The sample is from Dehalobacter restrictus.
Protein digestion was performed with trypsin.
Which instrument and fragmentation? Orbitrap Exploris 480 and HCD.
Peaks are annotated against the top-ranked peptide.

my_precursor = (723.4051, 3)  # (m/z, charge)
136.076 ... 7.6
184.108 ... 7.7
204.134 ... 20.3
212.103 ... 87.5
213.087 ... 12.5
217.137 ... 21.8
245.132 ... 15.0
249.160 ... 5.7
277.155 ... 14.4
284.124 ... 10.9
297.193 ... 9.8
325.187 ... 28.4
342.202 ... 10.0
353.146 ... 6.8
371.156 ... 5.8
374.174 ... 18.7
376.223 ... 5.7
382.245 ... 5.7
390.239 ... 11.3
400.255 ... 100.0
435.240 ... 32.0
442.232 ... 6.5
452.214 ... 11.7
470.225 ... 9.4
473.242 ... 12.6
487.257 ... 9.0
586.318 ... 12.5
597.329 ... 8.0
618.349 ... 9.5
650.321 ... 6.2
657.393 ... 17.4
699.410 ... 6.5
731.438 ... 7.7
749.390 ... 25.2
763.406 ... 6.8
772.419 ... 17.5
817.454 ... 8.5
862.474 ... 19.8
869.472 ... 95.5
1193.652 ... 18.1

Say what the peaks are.
y2 +GK = 204.134, y4 +PV = 400.255, y7 +ASV = 657.393, y8 +D = 772.419, y9 +P = 869.472, y9++ = 435.240, y12 +PNI = 1193.652, y12++ = 597.329, b2 +ML = 245.132, b3 +E = 374.174, b4 +V = 473.242, b6 +LY = 749.390, b7 +L = 862.474, y4-H2O = 382.245, a2 = 217.137, PN-CO internal = 184.108, PN internal = 212.103, PD internal = 213.087, LY-CO internal = 249.160, LY internal = 277.155, PDA internal = 284.124, IPN internal = 325.187, LEV internal = 342.202, PDAS internal = 371.156, VLY internal = 376.223, LYL internal = 390.239, PDASV internal = 470.225, imm Y = 136.076

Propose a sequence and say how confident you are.
MLEVLYLIPNIPDASVPVGK (high)

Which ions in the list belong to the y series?
y2, y4, y7, y8, y9 and y12.

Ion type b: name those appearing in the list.
b2, b3, b4, b6 and b7.

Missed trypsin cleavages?
There are none.

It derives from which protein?
Serine--tRNA ligase (serS, A0A857DFW0), residues 96 to 115.